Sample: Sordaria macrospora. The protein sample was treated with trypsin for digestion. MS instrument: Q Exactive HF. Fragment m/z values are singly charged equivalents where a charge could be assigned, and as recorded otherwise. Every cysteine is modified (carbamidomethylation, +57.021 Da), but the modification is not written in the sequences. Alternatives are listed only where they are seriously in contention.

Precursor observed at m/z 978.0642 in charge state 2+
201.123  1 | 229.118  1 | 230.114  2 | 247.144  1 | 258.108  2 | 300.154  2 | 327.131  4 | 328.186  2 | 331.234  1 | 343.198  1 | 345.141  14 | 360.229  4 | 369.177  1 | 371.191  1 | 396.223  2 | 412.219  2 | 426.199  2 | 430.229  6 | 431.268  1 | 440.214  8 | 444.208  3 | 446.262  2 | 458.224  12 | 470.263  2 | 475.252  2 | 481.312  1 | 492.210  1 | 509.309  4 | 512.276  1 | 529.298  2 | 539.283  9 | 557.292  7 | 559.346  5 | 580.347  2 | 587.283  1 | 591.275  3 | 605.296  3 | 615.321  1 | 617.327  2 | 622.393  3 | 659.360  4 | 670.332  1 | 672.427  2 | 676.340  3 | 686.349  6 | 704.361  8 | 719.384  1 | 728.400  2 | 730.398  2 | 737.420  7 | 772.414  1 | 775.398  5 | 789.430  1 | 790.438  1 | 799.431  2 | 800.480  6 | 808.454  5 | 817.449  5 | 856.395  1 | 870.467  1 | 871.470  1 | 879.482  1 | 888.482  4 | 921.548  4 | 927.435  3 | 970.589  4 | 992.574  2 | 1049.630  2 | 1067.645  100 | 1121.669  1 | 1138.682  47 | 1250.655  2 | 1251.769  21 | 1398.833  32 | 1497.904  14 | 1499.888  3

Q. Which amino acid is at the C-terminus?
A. K, that is, lysine.

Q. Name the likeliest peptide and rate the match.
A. SAADIVFLAPGLGAIIDALK
Est. probability: 0.99

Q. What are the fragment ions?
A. 201.123 internal-DI-CO | 229.118 internal-DI | 230.114 b3 | 247.144 internal-VF | 258.108 internal-AAD | 300.154 internal-ADI | 327.131 b4-H2O | 328.186 internal-DIV | 331.234 y3 | 345.141 b4 | 360.229 internal-IVF | 371.191 internal-AADI | 396.223 internal-PGLGA | 430.229 a5 | 431.268 internal-VFLA | 440.214 b5-H2O | 446.262 y4 | 458.224 b5 | 475.252 internal-DIVF | 509.309 internal-PGLGAI | 529.298 a6 | 539.283 b6-H2O | 557.292 b6 | 559.346 y5 | 672.427 y6 | 686.349 b7-H2O | 704.361 b7 | 799.431 b8-H2O | 800.480 y8 | 817.449 b8 | 870.467 b9-H2O | 888.482 b9 | 970.589 y10 | 1049.630 y11-H2O | 1067.645 y11 | 1138.682 y12 | 1251.769 y13 | 1398.833 y14 | 1497.904 y15

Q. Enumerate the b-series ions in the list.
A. b3, b4, b5, b6, b7, b8 and b9.

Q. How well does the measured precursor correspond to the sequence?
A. With a calculated m/z of 978.0642, the error comes to 0.0 ppm.

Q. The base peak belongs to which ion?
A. mz=1067.645; ion=y11; description=the last 11 residues (PGLGAIIDALK), charge 1+

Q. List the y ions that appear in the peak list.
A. y3, y4, y5, y6, y8, y10, y11, y12, y13, y14 and y15.